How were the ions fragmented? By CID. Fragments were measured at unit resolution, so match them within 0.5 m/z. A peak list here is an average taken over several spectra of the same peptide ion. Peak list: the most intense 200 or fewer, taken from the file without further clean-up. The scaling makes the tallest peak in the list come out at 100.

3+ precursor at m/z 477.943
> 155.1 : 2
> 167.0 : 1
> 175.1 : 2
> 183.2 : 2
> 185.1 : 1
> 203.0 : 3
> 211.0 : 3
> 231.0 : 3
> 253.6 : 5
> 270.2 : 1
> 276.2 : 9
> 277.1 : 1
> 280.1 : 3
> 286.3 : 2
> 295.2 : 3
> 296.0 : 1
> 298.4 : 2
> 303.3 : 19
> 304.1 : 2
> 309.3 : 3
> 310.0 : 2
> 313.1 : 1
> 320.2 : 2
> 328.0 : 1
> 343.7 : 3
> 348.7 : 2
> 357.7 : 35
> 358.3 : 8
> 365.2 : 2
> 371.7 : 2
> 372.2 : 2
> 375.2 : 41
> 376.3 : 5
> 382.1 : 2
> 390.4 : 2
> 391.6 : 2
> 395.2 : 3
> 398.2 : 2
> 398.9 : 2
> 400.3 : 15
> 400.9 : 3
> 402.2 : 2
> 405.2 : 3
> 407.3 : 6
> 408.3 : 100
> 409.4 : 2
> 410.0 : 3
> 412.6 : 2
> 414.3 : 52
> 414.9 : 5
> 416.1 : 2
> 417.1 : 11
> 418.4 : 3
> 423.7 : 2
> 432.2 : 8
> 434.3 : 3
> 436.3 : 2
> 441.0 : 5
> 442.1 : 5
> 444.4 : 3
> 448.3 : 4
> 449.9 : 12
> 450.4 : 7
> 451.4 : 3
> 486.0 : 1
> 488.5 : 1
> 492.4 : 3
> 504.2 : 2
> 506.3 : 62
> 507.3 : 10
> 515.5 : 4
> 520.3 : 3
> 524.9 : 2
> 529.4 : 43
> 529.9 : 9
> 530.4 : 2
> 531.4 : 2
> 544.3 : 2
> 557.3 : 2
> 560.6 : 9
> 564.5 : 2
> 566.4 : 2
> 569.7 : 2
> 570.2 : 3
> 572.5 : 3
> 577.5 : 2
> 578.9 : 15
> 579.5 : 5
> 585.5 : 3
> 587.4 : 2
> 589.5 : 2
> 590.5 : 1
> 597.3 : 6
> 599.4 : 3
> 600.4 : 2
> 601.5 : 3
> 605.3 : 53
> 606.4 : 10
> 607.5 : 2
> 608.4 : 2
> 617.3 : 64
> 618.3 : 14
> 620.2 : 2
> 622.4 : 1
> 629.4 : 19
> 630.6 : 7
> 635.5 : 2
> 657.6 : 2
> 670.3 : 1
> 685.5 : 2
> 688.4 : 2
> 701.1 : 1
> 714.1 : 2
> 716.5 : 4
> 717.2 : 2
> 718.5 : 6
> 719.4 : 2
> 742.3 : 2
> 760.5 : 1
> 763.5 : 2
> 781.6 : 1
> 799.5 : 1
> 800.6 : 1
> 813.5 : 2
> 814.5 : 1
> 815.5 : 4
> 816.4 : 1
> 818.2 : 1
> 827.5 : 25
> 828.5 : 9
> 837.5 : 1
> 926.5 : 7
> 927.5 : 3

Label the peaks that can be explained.
175.1 y1 +R; 276.2 y2 +T; 375.2 y3 +V; 506.3 y4 +M; 605.3 y5 +V; 718.5 y6 +I; 815.5 y7 +P; 408.3 y7²⁺; 417.1 b3 +YRP; 617.3 b5 +SI; 357.7 b6²⁺ +P; 827.5 b7 +I; 414.3 b7²⁺; 926.5 b8 +V; 529.4 b9²⁺ +M; 578.9 b10²⁺ +V; 629.4 b11²⁺ +T; 303.3 y5²⁺ or b2-NH3; 376.3 y3 isotope; 507.3 y4 isotope; 606.4 y5 isotope; 618.3 b5 isotope; 719.4 y6 isotope; 816.4 y7 isotope; 828.5 b7 isotope; 927.5 b8 isotope

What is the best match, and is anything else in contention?
YRPSIPIVMVTR 99%

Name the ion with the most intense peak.
The peak at m/z 408.3 is assigned to y7²⁺, which represents the last 7 residues (PIVMVTR), charge 2+.

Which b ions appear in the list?
b3, b5, b6, b7, b8, b9, b10 and b11.

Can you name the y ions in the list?
y1, y2, y3, y4, y5, y6 and y7.